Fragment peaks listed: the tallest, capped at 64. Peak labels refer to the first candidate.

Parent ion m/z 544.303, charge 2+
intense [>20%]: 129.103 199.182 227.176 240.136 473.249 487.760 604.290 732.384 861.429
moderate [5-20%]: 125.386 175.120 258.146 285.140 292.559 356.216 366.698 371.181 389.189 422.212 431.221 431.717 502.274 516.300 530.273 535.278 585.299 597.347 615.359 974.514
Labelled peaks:
175.120  y(1)
473.249  y(4)
604.290  y(5)
732.384  y(6)
366.698  y(6)++
861.429  y(7)
431.221  y(7)++
974.514  y(8)
487.760  y(8)++
227.176  b(2)
356.216  b(3)
615.359  b(5)
422.212  y(7)-H2O++
597.347  b(5)-H2O
199.182  a(2)
240.136  internal EK-H2O
258.146  internal EK
389.189  internal EKM
502.274  internal IEKM
Candidates, best first:
1. IIEKMPSNR [confident]
Modified residues: none
Monoisotopic mass: 1086.5856 Da
Intensity explained: 86%
Bonds covered: 6 of 8
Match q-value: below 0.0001
Source protein: Lysylphosphatidylglycerol synthetase (C3Y92_11655, A0A4P6I200)
Residues: 172-180
Observed mass: 1086.591 Da
Order not fixed by the main ion series: P6-N8

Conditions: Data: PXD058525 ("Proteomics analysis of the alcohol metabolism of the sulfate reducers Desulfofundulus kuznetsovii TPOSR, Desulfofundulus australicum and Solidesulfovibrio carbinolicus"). Mid-exponential cells pelleted, sonicated, reduced (DTT), urea-denatured, acrylamide-alkylated, protein aggregation capture on magnetic beads, on-bead trypsin digestion, C8 cleanup; label-free nLC-MS/MS on Orbitrap Exploris 480. Recorded for this sample: material: cells; genotype: wild type; treatment: electron donor: ethanol; dose: 20 mM; medium: sulfate basal medium with cobalt and vitamin B12; time: mid-exponential phase. Cleaved with trypsin. The peptide ions were fragmented by HCD; the mass spectrometer was Orbitrap Exploris 480.